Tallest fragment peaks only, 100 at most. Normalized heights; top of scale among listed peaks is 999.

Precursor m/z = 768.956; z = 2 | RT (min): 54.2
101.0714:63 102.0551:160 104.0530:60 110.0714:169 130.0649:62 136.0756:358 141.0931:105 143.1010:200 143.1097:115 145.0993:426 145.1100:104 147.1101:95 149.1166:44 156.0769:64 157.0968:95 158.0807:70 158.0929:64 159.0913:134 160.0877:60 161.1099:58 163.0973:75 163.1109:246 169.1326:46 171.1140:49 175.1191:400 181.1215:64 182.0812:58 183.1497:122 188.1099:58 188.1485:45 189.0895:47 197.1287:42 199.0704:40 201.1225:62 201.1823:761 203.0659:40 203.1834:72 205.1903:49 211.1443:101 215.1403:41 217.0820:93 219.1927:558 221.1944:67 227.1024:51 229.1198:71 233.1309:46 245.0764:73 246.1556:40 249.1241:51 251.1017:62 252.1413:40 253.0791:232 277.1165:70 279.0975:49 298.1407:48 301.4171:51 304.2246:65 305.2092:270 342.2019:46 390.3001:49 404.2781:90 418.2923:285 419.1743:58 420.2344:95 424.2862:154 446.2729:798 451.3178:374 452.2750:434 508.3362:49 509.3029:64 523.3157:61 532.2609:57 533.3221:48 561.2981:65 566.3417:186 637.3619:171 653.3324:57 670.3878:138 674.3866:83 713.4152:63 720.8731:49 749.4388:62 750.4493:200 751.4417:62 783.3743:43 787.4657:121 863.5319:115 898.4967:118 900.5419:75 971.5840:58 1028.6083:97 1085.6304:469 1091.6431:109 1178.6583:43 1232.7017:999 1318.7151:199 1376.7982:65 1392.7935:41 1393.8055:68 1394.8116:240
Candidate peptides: {"[iTRAQ8plex]-FGGAIIIDSIAR": "99%"}
Calculated mass: 1535.8978 Da
Bond coverage: 11 of 11
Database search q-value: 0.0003
Residues the ladder does not order: none
Interpreted peaks: 175.1191 [y1 +R], 246.1556 [y2 +A], 446.2729 [y4 +SI], 561.2981 [y5 +D], 674.3866 [y6 +I], 787.4657 [y7 +I], 900.5419 [y8 +I], 971.5840 [y9 +A], 1028.6083 [y10 +G], 1085.6304 [y11 +G], 452.2750 [b1 +[iTRAQ8plex]-F], 509.3029 [b2 +G], 637.3619 [b4 +GA], 750.4493 [b5 +I], 863.5319 [b6 +I], 1091.6431 [b8 +ID], 1178.6583 [b9 +S], 158.0929 [y1-NH3], 424.2862 [a1], 342.2019 [int IID]

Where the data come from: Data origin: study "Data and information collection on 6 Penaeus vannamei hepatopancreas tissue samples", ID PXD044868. The sample is from Penaeus vannamei. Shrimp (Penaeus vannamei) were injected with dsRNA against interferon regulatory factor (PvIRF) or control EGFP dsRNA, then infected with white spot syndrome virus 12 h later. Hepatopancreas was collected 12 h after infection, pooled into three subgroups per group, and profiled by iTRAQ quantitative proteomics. Hepatopancreas protein extraction, iTRAQ labelling of pooled subgroups (3 per group), LC-MS/MS on a Q Exactive HF. Proteins were cut into peptides with trypsin. Measurements were performed with Q Exactive HF as the instrument.